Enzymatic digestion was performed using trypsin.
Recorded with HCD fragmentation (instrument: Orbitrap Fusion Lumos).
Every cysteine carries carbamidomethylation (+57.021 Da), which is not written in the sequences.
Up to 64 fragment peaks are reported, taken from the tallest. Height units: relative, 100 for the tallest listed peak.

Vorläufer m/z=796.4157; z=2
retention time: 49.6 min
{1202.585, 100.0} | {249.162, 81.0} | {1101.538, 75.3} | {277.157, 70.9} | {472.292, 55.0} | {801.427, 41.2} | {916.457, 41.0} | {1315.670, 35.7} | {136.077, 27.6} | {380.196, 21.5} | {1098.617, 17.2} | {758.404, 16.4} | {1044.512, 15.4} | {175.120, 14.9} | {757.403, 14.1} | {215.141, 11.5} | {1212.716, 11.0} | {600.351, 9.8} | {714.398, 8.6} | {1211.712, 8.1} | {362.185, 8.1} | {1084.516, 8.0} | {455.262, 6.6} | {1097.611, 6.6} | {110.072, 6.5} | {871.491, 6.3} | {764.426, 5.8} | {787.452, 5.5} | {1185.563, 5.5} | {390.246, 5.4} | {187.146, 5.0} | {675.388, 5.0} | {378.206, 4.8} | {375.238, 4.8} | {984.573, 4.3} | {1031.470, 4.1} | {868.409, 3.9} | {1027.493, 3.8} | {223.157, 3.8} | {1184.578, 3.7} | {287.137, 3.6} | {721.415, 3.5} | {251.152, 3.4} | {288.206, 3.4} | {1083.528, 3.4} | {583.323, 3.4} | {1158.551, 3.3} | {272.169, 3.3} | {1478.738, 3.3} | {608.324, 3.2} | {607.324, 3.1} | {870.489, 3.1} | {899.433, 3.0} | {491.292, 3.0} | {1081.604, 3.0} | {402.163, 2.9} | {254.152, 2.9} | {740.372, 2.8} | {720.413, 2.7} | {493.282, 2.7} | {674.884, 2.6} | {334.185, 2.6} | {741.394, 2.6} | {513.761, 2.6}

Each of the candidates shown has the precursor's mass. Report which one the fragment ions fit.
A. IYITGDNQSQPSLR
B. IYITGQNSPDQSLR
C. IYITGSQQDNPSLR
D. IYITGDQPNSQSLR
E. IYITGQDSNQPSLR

(E)
Matched ions (b and y): 13 for A, 12 for B, 12 for C, 12 for D and 16 for E.

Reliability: near certain, 99%
Fragment annotation: 1202.585 y11; 249.162 a2; 1101.538 y10; 277.157 b2; 472.292 y4; 801.427 y7; 916.457 y8; 1315.670 y12; 136.077 Y immonium; 1044.512 y9; 175.120 y1; 215.141 int. IT; 600.351 y5; 714.398 y6; 1084.516 y10-NH3; 455.262 y4-NH3; 1185.563 y11-NH3; 390.246 b3; 187.146 int. IT-CO; 378.206 int. YIT; 375.238 y3; 1027.493 y9-NH3; 1184.578 y11-H2O; 287.137 int. TGQ; 288.206 y2; 1083.528 y10-H2O; 583.323 y5-NH3; 1478.738 y13; 899.433 y8-NH3; 491.292 b4; 402.163 int. TGQD; 513.761 y9-H2O²⁺
Another precursor seems to contribute: ELHINLIPNKQDR (2+), giving 380.196 b3; 493.282 b4; 607.324 b5; 720.413 b6; 757.403 y6; 870.489 y7; 1097.611 y9